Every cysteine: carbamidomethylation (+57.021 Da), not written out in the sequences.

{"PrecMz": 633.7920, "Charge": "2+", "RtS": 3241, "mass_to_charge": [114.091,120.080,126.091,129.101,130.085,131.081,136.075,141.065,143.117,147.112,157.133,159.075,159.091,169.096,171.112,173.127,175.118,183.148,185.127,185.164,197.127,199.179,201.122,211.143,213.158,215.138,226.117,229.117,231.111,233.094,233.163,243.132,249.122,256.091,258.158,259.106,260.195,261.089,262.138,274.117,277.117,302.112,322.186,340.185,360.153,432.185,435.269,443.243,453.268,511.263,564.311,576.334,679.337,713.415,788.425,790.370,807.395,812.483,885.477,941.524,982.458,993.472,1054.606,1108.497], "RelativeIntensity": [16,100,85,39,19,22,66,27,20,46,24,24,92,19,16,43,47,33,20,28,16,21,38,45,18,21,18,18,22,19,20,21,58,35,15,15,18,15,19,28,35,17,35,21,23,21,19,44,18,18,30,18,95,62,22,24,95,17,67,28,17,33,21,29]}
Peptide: GTDWQDEIFR
Est. probability: 50%
Runners-up: GTDWQDELFR (confidence 50%)
I/L variants: identical fragment masses.
Observed mass: 1265.569 Da
What each peak is for the first candidate:
120.08 imm(F)
131.08 a2
141.07 b2-18
159.08 b2
159.09 imm(W)
175.12 y1
256.09 b3-18
322.19 y2
435.27 y3
564.31 y4
679.34 y5
790.37 y6-17
807.40 y6
993.47 y7
1108.50 y8

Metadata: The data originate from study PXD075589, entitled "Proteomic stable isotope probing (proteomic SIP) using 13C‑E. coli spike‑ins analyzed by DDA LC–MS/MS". The sample: organism: mouse gut microbiome with Escherichia coli spike-in; material: feces peptides spiked with E. coli peptides; treatment: 13C-labeled E. coli peptide spike-in; dose: 50 atom% 13C. Peptides were generated by digestion with trypsin. Instrument: Orbitrap Fusion, HCD.